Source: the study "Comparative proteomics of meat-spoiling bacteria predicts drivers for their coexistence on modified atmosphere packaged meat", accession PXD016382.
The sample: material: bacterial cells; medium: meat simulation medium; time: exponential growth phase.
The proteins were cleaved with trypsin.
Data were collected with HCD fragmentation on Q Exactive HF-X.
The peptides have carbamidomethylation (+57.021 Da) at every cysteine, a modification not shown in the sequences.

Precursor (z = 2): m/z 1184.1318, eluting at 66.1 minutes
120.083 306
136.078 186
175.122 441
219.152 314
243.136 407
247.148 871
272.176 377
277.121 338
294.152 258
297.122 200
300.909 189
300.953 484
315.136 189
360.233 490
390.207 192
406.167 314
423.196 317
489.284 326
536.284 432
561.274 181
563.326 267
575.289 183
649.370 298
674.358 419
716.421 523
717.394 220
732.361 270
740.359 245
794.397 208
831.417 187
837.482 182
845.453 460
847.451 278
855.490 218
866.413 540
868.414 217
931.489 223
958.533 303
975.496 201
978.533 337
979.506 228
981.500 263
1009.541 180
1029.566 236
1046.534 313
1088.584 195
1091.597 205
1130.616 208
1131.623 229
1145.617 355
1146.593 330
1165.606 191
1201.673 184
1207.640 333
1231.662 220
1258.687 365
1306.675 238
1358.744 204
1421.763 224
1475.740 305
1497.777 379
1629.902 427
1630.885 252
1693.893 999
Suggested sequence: VFLEGQPVDQYIDTLLLEM(ox)K
Certainty: confident
Chemical formula: C108H171N23O34S; Bonds covered: 10 of 19; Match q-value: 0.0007; Organism: Brochothrix thermosphacta; Precursor neutral mass: 2366.249 Da; Order not shown by the fragments: V1-F2, G5-Q6, P7-V8, D9-I12, D13-L15, M19-K20
Assignments:
120.083: immonium F
136.078: immonium Y
219.152: a2
247.148: b2
277.121: y2-NH3
294.152: y2
297.122: int. EGQ-H2O
315.136: int. EGQ
360.233: b3
390.207: int. FLE
406.167: y3-NH3
423.196: y3
489.284: b4
536.284: y4
649.370: y5
674.358: b6
847.451: y14^2
931.489: y16-NH3^2
978.533: y8
1497.777: y12
1629.902: y14-CH4SO
1693.893: y14